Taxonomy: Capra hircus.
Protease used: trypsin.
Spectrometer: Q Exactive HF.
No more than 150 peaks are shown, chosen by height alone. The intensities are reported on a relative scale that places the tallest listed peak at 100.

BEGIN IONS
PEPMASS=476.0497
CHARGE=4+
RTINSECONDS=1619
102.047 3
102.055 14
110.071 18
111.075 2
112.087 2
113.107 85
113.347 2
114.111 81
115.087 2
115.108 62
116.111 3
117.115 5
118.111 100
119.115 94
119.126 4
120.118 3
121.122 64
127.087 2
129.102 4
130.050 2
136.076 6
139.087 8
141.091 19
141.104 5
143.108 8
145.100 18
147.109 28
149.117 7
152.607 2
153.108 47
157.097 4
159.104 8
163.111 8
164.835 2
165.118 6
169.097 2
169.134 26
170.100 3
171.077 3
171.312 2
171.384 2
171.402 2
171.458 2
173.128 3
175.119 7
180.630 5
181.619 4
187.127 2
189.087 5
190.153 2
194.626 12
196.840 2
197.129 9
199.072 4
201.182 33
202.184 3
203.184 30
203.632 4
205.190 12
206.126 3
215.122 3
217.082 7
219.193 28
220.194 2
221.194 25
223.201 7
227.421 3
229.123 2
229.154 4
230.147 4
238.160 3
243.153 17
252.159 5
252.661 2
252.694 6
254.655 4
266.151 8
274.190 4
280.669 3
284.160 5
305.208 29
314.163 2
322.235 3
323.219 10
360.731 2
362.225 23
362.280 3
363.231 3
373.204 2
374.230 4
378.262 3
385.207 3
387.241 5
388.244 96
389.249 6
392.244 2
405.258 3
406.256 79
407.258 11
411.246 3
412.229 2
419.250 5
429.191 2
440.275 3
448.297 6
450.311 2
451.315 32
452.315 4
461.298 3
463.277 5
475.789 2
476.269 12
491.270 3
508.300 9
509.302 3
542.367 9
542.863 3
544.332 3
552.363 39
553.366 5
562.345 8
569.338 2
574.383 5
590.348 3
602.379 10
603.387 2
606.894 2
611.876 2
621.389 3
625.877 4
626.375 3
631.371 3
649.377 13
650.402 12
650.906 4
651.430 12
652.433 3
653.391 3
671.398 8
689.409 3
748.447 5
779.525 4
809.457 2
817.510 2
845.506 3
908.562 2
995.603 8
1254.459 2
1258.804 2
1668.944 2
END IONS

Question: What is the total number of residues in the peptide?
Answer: Residue count: 9.

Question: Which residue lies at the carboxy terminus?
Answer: Lysine, symbol K.

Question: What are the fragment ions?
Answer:
E immonium: 102.055
tag reporter: 113.107
tag reporter: 114.111
tag reporter: 115.108
tag reporter: 116.111
tag reporter: 117.115
tag reporter: 118.111
tag reporter: 119.115
tag reporter: 120.118
tag reporter: 121.122
internal PVS-H2O: 266.151
internal PVS: 284.160
tag ion: 305.208
a1: 378.262
b1: 406.256
b1 13C: 407.258
y1: 451.315
y1 13C: 452.315
y4(2+): 542.367
y2: 552.363
y2 13C: 553.366
a3: 574.383
b3: 602.379
b3 13C: 603.387
y5(2+): 606.894
b6(2+): 625.877
b6(2+) 13C: 626.375
internal SEK[+304.2054]-H2O: 631.371
internal SEK[+304.2054]: 649.377
y6(2+): 650.402
y6(2+) 13C: 650.906
y3: 651.430
y3 13C: 652.433
b4-H2O: 671.398
b4: 689.409
internal VSEK[+304.2054]: 748.447

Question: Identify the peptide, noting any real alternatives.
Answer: [+304.2054]-TPVSEK[+304.2054]VTK[+304.2054] (very strong, 99%)

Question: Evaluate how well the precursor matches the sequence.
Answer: The expected m/z is 476.0513, making the error -3.4 ppm.

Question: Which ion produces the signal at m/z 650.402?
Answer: At m/z 650.402 the ion is y6(2+), which denotes the last 6 residues (SEKVTK), charge 2+.

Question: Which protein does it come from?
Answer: Albumin (ALB, P02769, Bos taurus), residues 490 to 498; number of other genes with the same peptide: 3.

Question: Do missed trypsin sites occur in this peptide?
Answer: The enzyme failed to cut after K6, giving a count of 1.